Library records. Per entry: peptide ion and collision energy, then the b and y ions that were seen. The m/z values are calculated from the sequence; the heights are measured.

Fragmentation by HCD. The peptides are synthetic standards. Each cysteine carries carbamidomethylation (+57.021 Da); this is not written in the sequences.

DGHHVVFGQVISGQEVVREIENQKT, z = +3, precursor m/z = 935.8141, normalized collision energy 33
- 120.066/7 "y1"
- 248.160/39 "y2"
- 310.115/54 "b3"
- 431.219/13 "y7 2+"
- 447.173/88 "b4"
- 489.233/67 "b9 2+"
- 490.262/16 "y4"
- 538.767/40 "b10 2+"
- 546.242/100 "b5"
- 619.305/12 "y5"
- 645.310/58 "b6"
- 792.379/23 "b7"
- 795.887/12 "b15 2+"
- 808.916/15 "y14 2+"
- 849.400/12 "b8"
- 977.459/53 "b9"
- 1007.532/17 "y18 2+"
- 1017.532/14 "y8"
- 1037.527/19 "b19 2+"
- 1076.527/26 "b10"
- 1081.066/17 "y19 2+"
- 1094.069/32 "b20 2+"
- 1116.601/13 "y9"
- 1130.600/21 "y20 2+"
- 1158.590/21 "b21 2+"
- 1215.612/28 "b22 2+"
- 1248.664/14 "y22 2+"

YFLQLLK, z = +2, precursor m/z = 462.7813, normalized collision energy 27
- 147.113/10 "y1"
- 260.197/10 "y2"
- 311.139/24 "b2"
- 373.281/11 "y3"
- 381.250/4 "y6 2+"
- 501.340/10 "y4"
- 614.424/100 "y5"
- 761.492/46 "y6"

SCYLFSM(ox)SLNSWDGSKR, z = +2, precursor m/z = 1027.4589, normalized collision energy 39
- 175.119/46 "y1"
- 248.070/100 "b2"
- 303.214/6 "y2"
- 411.133/56 "b3"
- 447.267/94 "y4"
- 524.217/8 "b4"
- 748.374/11 "y6"
- 835.406/7 "y7"
- 949.449/24 "y8"
- 1062.533/17 "y9"
- 1149.565/21 "y10"

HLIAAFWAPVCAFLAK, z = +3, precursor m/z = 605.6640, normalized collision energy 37
- 147.113/21 "y1"
- 218.150/15 "y2"
- 251.150/36 "b2"
- 331.234/10 "y3"
- 364.234/17 "b3"
- 435.271/19 "b4"
- 453.249/27 "y8 2+"
- 478.302/26 "y4"
- 506.309/55 "b5"
- 549.340/15 "y5"
- 653.377/100 "b6"
- 709.370/53 "y6"
- 726.379/10 "y13 2+"
- 808.439/23 "y7"
- 839.456/15 "b7"
- 839.463/15 "y15 2+"
- 905.491/78 "y8"
- 910.493/10 "b8"
- 976.528/12 "y9"

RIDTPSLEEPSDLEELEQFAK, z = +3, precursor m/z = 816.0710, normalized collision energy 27
- 147.113/42 "y1"
- 183.113/3 "y3 2+"
- 218.150/35 "y2"
- 270.192/4 "b2"
- 365.218/36 "y3"
- 385.219/38 "b3"
- 392.222/8 "b7 2+"
- 456.743/15 "b8 2+"
- 486.267/39 "b4"
- 493.277/35 "y4"
- 497.248/4 "y8 2+"
- 521.264/7 "b9 2+"
- 622.320/43 "y5"
- 670.352/49 "b6"
- 703.346/40 "y12 2+"
- 735.404/31 "y6"
- 783.436/72 "b7"
- 864.446/38 "y7"
- 912.479/74 "b8"
- 977.468/11 "b17 2+"
- 993.489/49 "y8"
- 1041.521/100 "b9"
- 1106.573/14 "y9"
- 1221.600/8 "y10"
- 1340.633/6 "b12"
- 1405.685/22 "y12"

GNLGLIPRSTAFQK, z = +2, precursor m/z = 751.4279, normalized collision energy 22
- 147.113/20 "y1"
- 172.072/14 "b2"
- 275.171/14 "y2"
- 285.156/6 "b3"
- 342.177/8 "b4"
- 422.240/12 "y3"
- 455.261/26 "b5"
- 524.301/5 "y9 2+"
- 568.345/21 "b6"
- 580.843/5 "y10 2+"
- 609.354/21 "y11 2+"
- 665.896/17 "y12 2+"
- 678.375/12 "b13 2+"
- 934.510/100 "y8"
- 1047.595/18 "y9"
- 1080.616/13 "b11"
- 1217.700/17 "y11"
- 1227.684/31 "b12"
- 1355.743/29 "b13"

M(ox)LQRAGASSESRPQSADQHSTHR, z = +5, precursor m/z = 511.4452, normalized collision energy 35
- 175.119/34 "y1"
- 312.178/19 "y2"
- 319.162/28 "y5 2+"
- 383.191/35 "y6 2+"
- 413.226/32 "y3"
- 500.258/100 "y4"
- 502.910/30 "y13 3+"
- 545.924/11 "y14 3+"
- 574.935/45 "y15 3+"
- 603.946/42 "y16 3+"
- 627.625/12 "y17 3+"
- 632.295/12 "y11 2+"
- 637.316/20 "y5"
- 673.345/11 "b6"

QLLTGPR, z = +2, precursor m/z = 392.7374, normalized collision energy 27
- 175.119/5 "y1"
- 215.624/3 "y4 2+"
- 242.150/8 "b2"
- 272.166/12 "y5 2+"
- 272.172/12 "y2"
- 329.193/55 "y3"
- 355.234/3 "b3"
- 430.241/100 "y4"
- 543.325/99 "y5"
- 610.356/1 "b6"
- 656.409/11 "y6"

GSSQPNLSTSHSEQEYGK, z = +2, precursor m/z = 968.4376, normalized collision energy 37
- 145.061/55 "b2"
- 147.113/22 "y1"
- 204.134/100 "y2"
- 367.198/77 "y3"
- 496.240/45 "y4"
- 624.299/55 "y5"
- 753.341/42 "y6"
- 788.866/84 "y14 2+"
- 840.373/72 "y7"
- 977.432/61 "y8"
- 1064.464/60 "y9"
- 1165.512/60 "y10"
- 1252.544/82 "y11"
- 1576.724/54 "y14"

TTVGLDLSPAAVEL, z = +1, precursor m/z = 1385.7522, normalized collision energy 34
- 203.103/11 "b2"
- 261.145/14 "y2"
- 302.171/3 "b3"
- 359.193/28 "b4"
- 360.213/8 "y3"
- 431.250/6 "y4"
- 472.277/15 "b5"
- 502.287/5 "y5"
- 587.304/38 "b6"
- 599.340/100 "y6"
- 686.372/12 "y7"
- 700.388/8 "b7"
- 787.420/10 "b8"
- 955.509/3 "b10"
- 1026.547/3 "b11"

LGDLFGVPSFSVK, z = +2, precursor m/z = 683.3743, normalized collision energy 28
- 147.113/11 "y1"
- 171.113/11 "b2"
- 246.181/3 "y2"
- 286.140/77 "b3"
- 333.213/4 "y3"
- 399.224/20 "b4"
- 480.282/3 "y4"
- 546.292/15 "b5"
- 567.314/3 "y5"
- 603.314/4 "b6"
- 626.832/3 "y12 2+"
- 664.366/100 "y6"
- 702.382/9 "b7"
- 763.435/14 "y7"
- 820.456/88 "y8"
- 967.525/71 "y9"
- 1080.609/6 "y10"
- 1252.657/4 "y12"

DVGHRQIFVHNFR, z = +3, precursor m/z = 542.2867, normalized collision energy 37
- 175.119/93 "y1"
- 215.103/16 "b2"
- 283.146/3 "b5 2+"
- 287.148/49 "y4 2+"
- 322.187/91 "y2"
- 336.682/9 "y5 2+"
- 347.175/46 "b6 2+"
- 403.717/26 "b7 2+"
- 410.217/3 "y6 2+"
- 436.230/53 "y3"
- 477.251/11 "b8 2+"
- 565.284/9 "b5"
- 573.289/100 "y4"
- 595.315/3 "b10 2+"
- 672.358/55 "y5"
- 677.368/18 "y10 2+"
- 693.343/16 "b6"
- 705.879/97 "y11 2+"
- 806.427/11 "b7"
- 819.426/30 "y6"
- 932.510/6 "y7"
- 953.495/11 "b8"
- 1052.564/5 "b9"
- 1060.569/7 "y8"

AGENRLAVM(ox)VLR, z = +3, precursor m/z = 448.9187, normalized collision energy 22
- 129.066/13 "b2"
- 175.119/4 "y1"
- 258.108/4 "b3"
- 264.630/2 "b5 2+"
- 267.657/8 "y4 2+"
- 288.203/7 "y2"
- 317.191/15 "y5 2+"
- 321.172/5 "b6 2+"
- 352.710/2 "y6 2+"
- 356.690/13 "b7 2+"
- 372.151/1 "b4"
- 387.271/22 "y3"
- 406.225/9 "b8 2+"
- 409.252/1 "y7 2+"
- 479.742/9 "b9 2+"
- 487.302/5 "y8 2+"
- 528.253/4 "b5"
- 529.277/2 "b10 2+"
- 534.307/43 "y4"
- 544.324/35 "y9 2+"
- 608.845/55 "y10 2+"
- 633.375/20 "y5"
- 637.356/100 "y11 2+"
- 641.337/7 "b6"
- 704.412/6 "y6"
- 712.374/28 "b7"
- 811.442/8 "b8"
- 817.496/1 "y7"
- 958.477/1 "b9"